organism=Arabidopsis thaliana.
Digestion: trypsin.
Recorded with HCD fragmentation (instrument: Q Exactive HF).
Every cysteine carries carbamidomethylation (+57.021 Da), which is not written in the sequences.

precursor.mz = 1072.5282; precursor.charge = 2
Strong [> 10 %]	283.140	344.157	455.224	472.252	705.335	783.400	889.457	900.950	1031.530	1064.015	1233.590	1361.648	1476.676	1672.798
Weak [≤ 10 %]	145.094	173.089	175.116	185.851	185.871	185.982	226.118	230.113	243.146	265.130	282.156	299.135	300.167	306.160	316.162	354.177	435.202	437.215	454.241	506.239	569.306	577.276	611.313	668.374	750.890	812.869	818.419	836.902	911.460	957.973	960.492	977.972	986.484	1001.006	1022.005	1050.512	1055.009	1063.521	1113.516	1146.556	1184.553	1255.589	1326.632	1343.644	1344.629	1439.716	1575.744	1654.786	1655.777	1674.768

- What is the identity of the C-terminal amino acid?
  It is arginine (R).

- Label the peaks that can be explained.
  y_2 +MR (306.16), y_3 +E (435.20), y_4 +A (506.24), y_5 +A (577.28), y_6 +Q (705.34), y_7 +I (818.42), y_8 +A (889.46), y_9 +A (960.49), y_10 +A (1031.53), y_11 +D (1146.56), y_12 +S (1233.59), y_13 +Q (1361.65), y_14 +D (1476.68), y_15 +V (1575.74), y_16 +P (1672.80), y_16 2+ (836.90), y_17 2+ +K (900.95), y_18 2+ +N (957.97), y_19 2+ +G (986.48), y_20 2+ +A (1022.01), b_3 +TAG (230.11), b_4 +N (344.16), b_5 +K (472.25), b_6 +P (569.31), b_7 +V (668.37), b_8 +D (783.40), b_9 +Q (911.46), b_11 +SD (1113.52), b_12 +A (1184.55), b_13 +A (1255.59), b_14 +A (1326.63), b_15 +I (1439.72), y_13-H2O (1343.64), y_13-NH3 (1344.63), y_16-H2O (1654.79), y_16-NH3 (1655.78), y_19-NH3 2+ (977.97), b_5-H2O (454.24), b_5-NH3 (455.22), a_4 (316.16), prec-H2O 2+ (1063.52), prec-NH3 2+ (1064.02), int(NK) (243.15), int(GNK) (300.17)

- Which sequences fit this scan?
  TAGNKPVDQSDAAAIQAAEMR
Conf.: secure

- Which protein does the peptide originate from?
  Late embryogenesis abundant protein 32 (ECP31, Q9LJ95), residues 142 to 162; the same sequence is also encoded elsewhere (other genes: 2).

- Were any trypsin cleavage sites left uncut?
  No site was missed.